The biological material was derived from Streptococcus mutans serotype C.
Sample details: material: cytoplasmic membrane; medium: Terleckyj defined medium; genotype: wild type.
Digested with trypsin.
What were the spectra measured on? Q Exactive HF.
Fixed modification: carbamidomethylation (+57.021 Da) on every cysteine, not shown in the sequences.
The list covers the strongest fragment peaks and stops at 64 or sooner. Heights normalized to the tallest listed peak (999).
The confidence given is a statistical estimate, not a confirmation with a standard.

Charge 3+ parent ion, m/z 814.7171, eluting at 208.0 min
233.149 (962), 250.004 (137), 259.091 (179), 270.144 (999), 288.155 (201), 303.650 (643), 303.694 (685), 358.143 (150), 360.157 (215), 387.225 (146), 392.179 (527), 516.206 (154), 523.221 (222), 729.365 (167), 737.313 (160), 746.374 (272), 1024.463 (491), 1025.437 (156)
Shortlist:
#1 SSLVDMLYDIIWGNQDTEETL | fairly confident, 90%
Mods: none | Elemental formula: C107H164N24O39S | Calculated monoisotopic mass: 2441.1308 Da | Cleavages seen: 5 of 20 | From protein: Quaternary amine transport ATP-binding protein (IGS65_007385, A0AAX1K1G4) | Taxon: Streptococcus mutans | Neutral mass: 2441.129 Da | Residues whose order the peaks leave open: S1-L3, D5-L7, Y8-D9, I10-E19, T20-L21
Peak annotations: 233.149 y2; 259.091 internal EE; 270.144 b3-H2O; 288.155 b3; 360.157 internal DML; 387.225 b4; 392.179 internal LYD; 523.221 internal DMLY; 746.374 b7; 1024.463 b9